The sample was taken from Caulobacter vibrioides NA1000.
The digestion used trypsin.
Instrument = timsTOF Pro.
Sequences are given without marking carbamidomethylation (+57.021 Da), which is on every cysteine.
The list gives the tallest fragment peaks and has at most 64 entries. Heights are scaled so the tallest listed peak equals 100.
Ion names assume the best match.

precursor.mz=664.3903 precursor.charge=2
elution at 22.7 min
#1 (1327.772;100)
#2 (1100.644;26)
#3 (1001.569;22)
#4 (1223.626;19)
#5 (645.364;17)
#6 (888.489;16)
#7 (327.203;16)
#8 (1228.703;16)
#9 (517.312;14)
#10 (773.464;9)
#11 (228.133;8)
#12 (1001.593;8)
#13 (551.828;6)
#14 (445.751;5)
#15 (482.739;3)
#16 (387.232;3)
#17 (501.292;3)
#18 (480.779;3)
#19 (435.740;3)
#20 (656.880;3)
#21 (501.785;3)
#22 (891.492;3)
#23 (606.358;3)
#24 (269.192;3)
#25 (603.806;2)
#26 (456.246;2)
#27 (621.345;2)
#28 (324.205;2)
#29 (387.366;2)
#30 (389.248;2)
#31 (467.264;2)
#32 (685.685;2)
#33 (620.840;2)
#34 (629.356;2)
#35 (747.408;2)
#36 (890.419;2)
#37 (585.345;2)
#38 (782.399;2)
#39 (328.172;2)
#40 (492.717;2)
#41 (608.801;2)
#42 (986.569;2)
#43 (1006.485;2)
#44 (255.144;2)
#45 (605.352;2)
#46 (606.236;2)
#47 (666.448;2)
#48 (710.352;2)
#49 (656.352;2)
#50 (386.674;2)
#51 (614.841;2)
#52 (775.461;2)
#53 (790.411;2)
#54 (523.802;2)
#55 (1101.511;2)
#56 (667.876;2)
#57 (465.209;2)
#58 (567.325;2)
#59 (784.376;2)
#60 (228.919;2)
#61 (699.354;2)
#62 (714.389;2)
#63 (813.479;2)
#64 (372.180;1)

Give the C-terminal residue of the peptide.
It is arginine (R).

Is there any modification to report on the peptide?
No modification to report.

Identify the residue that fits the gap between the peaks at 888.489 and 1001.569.
The gap equals 113.080 and corresponds to leucine or isoleucine (L/I), which has a residue mass of 113.084.

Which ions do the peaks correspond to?
389.248 y3 +TIR, 517.312 y5 +GA, 645.364 y6 +Q, 773.464 y7 +K, 387.232 y7++, 888.489 y8 +D, 1001.569 y9 +L, 501.292 y9++, 1100.644 y10 +V, 1228.703 y11 +Q, 228.133 b2 +VQ, 327.203 b3 +V, 435.740 y8-H2O++, 1327.772 parent, 456.246 internal QVLD

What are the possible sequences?
VQVLDKQGATIR (0.99)

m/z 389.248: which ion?
m/z: 389.248 | Ion: y3 | Description: the last 3 residues (TIR), charge 1+

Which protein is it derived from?
TonB-dependent outer membrane receptor ChvT (chvT, A0A0H3CCA6), residues 561 to 572.